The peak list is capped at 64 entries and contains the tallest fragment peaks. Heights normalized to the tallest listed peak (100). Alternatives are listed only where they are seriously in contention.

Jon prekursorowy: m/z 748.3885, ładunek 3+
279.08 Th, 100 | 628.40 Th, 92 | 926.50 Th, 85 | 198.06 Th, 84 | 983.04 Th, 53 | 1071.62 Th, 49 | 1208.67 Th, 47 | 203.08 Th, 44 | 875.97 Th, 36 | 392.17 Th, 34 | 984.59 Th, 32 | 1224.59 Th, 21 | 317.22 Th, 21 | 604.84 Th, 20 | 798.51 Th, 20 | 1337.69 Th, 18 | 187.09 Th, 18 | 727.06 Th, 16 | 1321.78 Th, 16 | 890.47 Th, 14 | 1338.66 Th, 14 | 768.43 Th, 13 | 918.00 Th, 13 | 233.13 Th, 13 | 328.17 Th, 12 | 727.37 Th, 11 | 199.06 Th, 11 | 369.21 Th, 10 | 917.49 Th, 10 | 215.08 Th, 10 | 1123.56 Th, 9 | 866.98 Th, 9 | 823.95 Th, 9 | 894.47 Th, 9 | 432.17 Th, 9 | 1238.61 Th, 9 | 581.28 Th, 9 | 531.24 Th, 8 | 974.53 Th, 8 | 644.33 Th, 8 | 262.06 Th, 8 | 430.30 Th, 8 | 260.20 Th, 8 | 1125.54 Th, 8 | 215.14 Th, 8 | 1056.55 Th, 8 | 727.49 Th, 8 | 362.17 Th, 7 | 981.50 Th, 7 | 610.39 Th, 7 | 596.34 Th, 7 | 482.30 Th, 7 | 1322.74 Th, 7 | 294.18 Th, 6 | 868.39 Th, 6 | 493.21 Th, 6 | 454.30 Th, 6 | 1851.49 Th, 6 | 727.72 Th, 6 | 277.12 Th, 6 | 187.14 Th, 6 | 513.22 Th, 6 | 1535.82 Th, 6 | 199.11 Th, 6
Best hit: MM(+15.99)ITSQDVLHSWAVPTLGLK
Match confidence: more likely than not, 80%
Alternative assignments: M(+15.99)MITSQDVLHSWAVPTLGLK [less likely, 15%]
Same sequence; the site is what is uncertain.
Protein: Cytochrome c oxidase subunit 2 (MT-CO2, P00403); Protein positions: 152-171; Observed mass: 2242.144 Da
Labelled peaks for the first candidate: 279.08 b2 | 628.40 y6 | 926.50 y17++ | 983.04 y18++ | 1071.62 y10 | 1208.67 y11 | 875.97 y16++ | 392.17 b3 | 984.59 y9 | 317.22 y3 | 604.84 y11++ | 798.51 y8 | 727.06 parent-CH4SO+++ | 768.43 y14++ | 918.00 y17-H2O++ isotope | 328.17 b3-CH4SO | 369.21 internal AVPT | 917.49 y17-H2O++ | 215.08 b2-CH4SO | 866.98 y16-H2O++ | 823.95 y15-NH3++ | 432.17 internal TSQD | 974.53 y18-NH3++ | 430.30 y4 | 260.20 y2 | 215.14 internal IT | 362.17 internal M(+15.99)IT | 610.39 y6-H2O | 493.21 b4 | 187.14 internal IT-CO | 199.11 internal PT

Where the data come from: The biological source of the sample is Homo sapiens. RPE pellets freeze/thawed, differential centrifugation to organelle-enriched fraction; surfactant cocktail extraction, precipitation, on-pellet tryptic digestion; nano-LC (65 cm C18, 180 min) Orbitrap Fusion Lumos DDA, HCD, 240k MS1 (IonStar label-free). The digest was prepared with trypsin. Instrument = Orbitrap Fusion Lumos.